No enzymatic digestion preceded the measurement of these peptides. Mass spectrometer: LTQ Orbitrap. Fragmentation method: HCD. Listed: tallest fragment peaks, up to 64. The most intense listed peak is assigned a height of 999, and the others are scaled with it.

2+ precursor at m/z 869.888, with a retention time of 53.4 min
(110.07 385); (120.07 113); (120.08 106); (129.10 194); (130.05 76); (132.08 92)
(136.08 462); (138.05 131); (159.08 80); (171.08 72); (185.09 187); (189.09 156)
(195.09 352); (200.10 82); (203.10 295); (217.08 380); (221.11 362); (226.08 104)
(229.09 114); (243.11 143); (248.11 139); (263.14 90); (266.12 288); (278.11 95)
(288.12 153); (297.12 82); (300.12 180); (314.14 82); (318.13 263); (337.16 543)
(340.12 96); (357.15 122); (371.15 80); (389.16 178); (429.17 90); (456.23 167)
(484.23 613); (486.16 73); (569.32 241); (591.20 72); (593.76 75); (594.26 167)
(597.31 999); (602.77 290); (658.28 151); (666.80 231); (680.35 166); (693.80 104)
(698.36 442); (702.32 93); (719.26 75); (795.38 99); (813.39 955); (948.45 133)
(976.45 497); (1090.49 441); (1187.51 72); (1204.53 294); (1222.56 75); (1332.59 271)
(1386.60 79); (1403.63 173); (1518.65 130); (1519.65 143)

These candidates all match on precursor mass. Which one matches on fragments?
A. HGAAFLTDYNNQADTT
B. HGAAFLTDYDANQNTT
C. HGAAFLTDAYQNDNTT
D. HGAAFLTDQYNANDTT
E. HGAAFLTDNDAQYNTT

Chosen: A (HGAAFLTDYNNQADTT). b and y ions matched: 18 for A, 11 for B, 10 for C, 12 for D and 10 for E.

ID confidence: 99%
Identified fragments: {"597.31": "b6", "813.39": "b8", "484.23": "b5", "337.16": "b4", "976.45": "b9", "136.08": "imm Y", "698.36": "b7", "1090.49": "b10", "110.07": "imm H", "217.08": "int. TD", "221.11": "y2", "195.09": "b2", "203.10": "y2-18", "1204.53": "b11", "602.77": "b11^2", "266.12": "b3", "1332.59": "b12", "318.13": "y3-18", "569.32": "a6", "666.80": "b12^2", "389.16": "y4-18", "1403.63": "b13", "456.23": "a5", "594.26": "b11-17^2", "680.35": "b7-18", "189.09": "int. TD-28", "288.12": "int. ADT", "658.28": "b12-17^2", "243.11": "int. NQ", "1519.65": "b14 isotope", "248.11": "b3-18", "948.45": "a9", "1518.65": "b14", "357.15": "int. NNQ", "229.09": "int. NN", "120.07": "y1", "120.08": "imm F", "693.80": "b13-17^2", "795.38": "b8-18", "278.11": "int. YN", "702.32": "b13^2", "429.17": "int. NQAD", "200.10": "int. QA", "314.14": "int. NQA", "1386.60": "b13-17", "593.76": "b11-18^2", "1187.51": "b11-17"}